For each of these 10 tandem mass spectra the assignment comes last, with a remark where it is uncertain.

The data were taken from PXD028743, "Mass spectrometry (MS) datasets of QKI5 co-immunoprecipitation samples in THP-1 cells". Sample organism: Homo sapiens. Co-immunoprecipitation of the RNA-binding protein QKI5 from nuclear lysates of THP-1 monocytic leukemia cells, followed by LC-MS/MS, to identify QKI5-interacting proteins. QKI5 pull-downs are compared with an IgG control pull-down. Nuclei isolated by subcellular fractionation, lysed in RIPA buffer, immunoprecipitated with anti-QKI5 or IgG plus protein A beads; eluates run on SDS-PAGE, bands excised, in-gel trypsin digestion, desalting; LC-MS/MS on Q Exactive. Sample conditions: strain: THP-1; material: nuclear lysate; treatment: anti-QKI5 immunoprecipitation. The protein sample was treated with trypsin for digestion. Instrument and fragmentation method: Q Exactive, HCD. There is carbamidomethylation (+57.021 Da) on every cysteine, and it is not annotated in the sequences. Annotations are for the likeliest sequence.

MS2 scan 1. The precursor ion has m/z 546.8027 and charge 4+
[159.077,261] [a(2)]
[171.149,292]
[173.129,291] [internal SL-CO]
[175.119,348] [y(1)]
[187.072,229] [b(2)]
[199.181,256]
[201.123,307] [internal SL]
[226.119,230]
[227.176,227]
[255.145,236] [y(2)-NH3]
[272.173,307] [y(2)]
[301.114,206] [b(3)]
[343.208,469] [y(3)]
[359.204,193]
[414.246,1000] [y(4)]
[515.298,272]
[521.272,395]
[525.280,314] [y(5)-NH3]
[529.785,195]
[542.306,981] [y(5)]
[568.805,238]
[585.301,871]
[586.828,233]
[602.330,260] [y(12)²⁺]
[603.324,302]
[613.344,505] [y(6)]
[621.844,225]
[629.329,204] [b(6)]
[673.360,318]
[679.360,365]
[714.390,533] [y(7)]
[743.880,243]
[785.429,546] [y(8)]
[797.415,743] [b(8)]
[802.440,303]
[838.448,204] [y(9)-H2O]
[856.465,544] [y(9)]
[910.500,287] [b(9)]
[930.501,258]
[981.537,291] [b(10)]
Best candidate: DANIKSPALAFSLAATAQAAPR (0.99)

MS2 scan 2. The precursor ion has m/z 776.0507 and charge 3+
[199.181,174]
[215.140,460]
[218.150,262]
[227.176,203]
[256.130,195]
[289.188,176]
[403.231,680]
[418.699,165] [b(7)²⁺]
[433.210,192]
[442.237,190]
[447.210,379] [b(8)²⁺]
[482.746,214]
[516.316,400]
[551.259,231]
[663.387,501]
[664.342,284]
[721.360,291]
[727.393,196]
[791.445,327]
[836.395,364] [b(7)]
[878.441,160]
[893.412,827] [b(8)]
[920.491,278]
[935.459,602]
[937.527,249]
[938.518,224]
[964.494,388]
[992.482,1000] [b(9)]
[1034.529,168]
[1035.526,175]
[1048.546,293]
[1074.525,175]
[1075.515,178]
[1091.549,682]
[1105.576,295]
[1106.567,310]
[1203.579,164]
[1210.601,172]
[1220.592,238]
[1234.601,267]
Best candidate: ENVDHIQGVMEDMQLRKQR (0.60); something unlisted (0.40)

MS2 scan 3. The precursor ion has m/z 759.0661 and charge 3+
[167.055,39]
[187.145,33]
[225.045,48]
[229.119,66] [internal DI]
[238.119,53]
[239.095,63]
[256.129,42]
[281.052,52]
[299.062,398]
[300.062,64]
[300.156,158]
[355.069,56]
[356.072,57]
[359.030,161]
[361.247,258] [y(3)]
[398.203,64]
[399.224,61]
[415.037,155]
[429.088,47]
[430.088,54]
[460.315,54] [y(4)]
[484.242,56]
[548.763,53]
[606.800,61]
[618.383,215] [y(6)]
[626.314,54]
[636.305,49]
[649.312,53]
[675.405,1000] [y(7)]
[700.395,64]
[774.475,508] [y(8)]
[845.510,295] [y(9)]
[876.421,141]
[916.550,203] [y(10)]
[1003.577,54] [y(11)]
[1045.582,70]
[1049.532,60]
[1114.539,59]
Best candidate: [Acetyl]-ADIVMTQTPSSVSAAVGGTVTIK (0.90)

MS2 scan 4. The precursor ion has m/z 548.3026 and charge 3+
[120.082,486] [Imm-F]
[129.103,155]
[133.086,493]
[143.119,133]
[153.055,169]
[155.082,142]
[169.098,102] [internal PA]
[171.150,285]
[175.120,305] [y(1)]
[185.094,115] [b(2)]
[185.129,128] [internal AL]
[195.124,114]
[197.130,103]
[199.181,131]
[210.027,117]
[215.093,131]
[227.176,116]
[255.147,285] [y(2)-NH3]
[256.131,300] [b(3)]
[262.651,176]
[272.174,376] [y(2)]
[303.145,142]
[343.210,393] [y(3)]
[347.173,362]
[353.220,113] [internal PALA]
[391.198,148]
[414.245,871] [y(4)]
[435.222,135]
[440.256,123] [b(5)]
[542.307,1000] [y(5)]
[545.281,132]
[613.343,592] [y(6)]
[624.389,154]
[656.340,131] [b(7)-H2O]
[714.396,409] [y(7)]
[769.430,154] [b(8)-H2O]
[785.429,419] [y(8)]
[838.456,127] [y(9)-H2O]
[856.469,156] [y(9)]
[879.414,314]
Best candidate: SPALAFSLAATAQAAPR (0.99)

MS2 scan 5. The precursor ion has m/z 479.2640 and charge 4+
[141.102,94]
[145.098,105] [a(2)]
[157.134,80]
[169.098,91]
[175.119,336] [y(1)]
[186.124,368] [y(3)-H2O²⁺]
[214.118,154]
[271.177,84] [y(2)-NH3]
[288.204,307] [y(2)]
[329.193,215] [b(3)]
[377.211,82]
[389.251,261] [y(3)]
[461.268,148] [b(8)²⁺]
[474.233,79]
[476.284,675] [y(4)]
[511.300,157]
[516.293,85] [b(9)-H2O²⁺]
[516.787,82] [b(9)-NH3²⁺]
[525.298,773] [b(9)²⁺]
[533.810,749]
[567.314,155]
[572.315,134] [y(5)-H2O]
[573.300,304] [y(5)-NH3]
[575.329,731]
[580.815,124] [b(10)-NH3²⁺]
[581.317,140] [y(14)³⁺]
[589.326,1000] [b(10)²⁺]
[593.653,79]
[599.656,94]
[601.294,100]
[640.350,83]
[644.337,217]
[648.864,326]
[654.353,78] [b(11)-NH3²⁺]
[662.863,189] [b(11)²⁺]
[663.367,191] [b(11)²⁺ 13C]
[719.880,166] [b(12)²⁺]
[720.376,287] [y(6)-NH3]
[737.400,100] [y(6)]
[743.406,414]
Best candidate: TARPPLREQQFNSTIR (0.99)

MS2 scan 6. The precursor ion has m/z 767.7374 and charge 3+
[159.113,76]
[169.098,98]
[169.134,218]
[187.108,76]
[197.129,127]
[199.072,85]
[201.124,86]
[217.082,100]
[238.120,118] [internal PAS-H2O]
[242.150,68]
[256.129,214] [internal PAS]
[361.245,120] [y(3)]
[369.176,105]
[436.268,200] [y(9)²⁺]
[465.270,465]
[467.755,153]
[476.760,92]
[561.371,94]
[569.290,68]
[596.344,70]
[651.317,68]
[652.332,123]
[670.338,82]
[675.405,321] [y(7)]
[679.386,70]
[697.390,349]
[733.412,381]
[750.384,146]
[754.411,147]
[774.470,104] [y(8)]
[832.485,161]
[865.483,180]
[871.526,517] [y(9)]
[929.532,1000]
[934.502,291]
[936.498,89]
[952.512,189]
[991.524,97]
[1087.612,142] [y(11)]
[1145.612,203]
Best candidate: ADIVMTQTPASVSEPVGGTVTIK (0.90)

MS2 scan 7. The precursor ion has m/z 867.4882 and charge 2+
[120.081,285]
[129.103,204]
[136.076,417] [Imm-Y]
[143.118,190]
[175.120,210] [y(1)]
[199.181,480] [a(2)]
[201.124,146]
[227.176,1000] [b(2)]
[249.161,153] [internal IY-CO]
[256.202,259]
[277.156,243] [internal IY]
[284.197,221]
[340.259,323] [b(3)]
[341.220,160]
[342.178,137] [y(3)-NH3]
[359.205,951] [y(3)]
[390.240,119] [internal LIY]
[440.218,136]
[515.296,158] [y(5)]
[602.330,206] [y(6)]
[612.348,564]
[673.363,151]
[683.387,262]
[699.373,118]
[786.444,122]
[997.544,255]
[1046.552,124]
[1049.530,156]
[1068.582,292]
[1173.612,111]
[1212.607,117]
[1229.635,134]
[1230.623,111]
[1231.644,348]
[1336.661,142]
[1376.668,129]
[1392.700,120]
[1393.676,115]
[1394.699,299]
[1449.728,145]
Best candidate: LLIYKASTLESGVPSR (0.90)

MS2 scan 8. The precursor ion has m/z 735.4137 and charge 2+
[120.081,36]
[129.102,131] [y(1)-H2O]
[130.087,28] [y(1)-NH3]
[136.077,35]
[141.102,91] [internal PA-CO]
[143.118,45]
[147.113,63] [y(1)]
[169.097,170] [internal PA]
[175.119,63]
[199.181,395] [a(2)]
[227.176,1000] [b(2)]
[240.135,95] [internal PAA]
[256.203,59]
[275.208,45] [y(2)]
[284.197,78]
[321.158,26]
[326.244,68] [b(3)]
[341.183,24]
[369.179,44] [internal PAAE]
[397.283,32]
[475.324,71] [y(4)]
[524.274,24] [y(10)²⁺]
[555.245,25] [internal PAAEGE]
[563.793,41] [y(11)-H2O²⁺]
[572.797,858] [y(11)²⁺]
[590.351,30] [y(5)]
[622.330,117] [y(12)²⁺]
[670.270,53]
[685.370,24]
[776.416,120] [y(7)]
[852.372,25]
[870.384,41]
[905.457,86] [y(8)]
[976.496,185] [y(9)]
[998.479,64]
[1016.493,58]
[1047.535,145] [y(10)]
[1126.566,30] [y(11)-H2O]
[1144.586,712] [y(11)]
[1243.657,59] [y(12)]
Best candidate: LLVPAAEGEDSLKK (0.99)

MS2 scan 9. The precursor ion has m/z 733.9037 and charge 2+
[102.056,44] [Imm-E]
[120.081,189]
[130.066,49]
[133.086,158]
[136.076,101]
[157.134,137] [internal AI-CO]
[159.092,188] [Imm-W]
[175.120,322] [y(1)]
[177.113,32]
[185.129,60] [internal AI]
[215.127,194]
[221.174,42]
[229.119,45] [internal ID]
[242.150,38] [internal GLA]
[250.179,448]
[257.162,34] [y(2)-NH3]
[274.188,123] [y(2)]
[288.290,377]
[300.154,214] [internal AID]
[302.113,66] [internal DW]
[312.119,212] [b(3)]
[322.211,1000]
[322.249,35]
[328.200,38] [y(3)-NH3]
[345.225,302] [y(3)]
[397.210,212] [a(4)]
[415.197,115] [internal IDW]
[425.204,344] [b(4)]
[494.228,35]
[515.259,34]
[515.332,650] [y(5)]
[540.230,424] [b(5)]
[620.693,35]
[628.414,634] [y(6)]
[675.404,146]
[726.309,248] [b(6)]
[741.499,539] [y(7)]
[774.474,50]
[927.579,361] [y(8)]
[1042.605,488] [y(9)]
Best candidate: [Gln->pyro-Glu]-QEAIDWLLGLAVR (0.99)

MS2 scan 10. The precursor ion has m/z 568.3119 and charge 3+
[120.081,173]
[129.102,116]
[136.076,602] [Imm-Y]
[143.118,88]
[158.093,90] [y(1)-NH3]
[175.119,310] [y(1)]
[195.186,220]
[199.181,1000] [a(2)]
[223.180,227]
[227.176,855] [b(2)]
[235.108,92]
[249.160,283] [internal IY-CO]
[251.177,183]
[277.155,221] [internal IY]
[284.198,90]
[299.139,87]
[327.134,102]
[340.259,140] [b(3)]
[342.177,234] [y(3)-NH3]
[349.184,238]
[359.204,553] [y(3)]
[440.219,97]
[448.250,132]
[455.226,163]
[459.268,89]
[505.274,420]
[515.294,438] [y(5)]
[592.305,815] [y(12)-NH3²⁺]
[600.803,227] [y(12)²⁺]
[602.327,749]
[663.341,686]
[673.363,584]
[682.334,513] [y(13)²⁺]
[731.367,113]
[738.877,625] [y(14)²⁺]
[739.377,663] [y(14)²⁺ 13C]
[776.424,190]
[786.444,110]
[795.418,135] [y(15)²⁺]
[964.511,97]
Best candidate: LLIYGASILEDGVPSR (0.90)